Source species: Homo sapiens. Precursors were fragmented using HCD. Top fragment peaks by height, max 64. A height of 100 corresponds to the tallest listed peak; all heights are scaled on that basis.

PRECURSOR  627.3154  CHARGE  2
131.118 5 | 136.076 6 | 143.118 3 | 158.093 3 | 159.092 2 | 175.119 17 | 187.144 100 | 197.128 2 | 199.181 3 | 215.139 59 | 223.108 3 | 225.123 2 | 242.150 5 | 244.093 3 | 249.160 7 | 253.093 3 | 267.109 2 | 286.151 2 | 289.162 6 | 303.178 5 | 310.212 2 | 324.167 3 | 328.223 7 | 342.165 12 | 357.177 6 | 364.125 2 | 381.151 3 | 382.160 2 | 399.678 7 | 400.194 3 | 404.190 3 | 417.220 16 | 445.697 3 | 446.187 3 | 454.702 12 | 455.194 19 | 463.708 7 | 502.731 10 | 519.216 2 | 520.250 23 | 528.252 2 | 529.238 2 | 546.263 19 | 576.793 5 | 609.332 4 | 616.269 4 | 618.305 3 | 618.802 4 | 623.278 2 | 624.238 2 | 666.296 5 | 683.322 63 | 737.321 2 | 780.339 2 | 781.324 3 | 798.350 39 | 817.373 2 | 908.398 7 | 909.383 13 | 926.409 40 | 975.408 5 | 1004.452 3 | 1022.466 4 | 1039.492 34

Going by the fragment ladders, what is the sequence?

The neutral mass is 1252.616 Da for the 2+ precursor at m/z 627.3154.

y series, C-terminal residue first, counted from water plus a proton (19.018):
y1 175.119: +156.101 = R
y2 303.178: +128.059 = Q
y3 417.220: +114.042 = N
y4 546.263: +129.043 = E
y5 683.322: +137.059 = H
y6 798.350: +115.028 = D
y7 926.409: +128.059 = Q
y8 1039.492: +113.083 = L/I
Final y -> MH+: 214.13 = a gap consistent with L/I + T

The b series goes from the N-terminus, and its starting value is a proton (1.007):
b2 215.139: +214.132 = a gap consistent with L/I + T
b3 328.223: +113.084 = L/I

What the steps support is [214.132 Da]LQDHENQR; they leave the rest open. L is written for L/I.

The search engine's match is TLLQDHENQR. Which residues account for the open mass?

TL weighs 214.132, for the gap of 214.132.
Calculated mass 1252.616 Da; observed 1252.616 Da.

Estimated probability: 99%
Peaks accounted for:
m/z 175.119: y1+
m/z 303.178: y2+
m/z 417.220: y3+
m/z 546.263: y4+
m/z 683.322: y5+
m/z 342.165: y5++
m/z 798.350: y6+
m/z 399.678: y6++
m/z 926.409: y7+
m/z 463.708: y7++
m/z 1039.492: y8+
m/z 520.250: y8++
m/z 576.793: y9++
m/z 215.139: b2+
m/z 328.223: b3+
m/z 158.093: y1-NH3+
m/z 286.151: y2-NH3+
m/z 400.194: y3-NH3+
m/z 528.252: y4-H2O+
m/z 529.238: y4-NH3+
m/z 666.296: y5-NH3+
m/z 780.339: y6-H2O+
m/z 781.324: y6-NH3+
m/z 908.398: y7-H2O+
m/z 909.383: y7-NH3+
m/z 454.702: y7-H2O++
m/z 455.194: y7-NH3++
m/z 1022.466: y8-NH3+
m/z 197.128: b2-H2O+
m/z 310.212: b3-H2O+
m/z 187.144: a2+
m/z 618.305: precursor-H2O++
m/z 618.802: precursor-NH3++
m/z 242.150: internal LQ
m/z 244.093: internal QD
m/z 253.093: internal DH
m/z 267.109: internal HE
m/z 357.177: internal LQD
m/z 381.151: internal QDH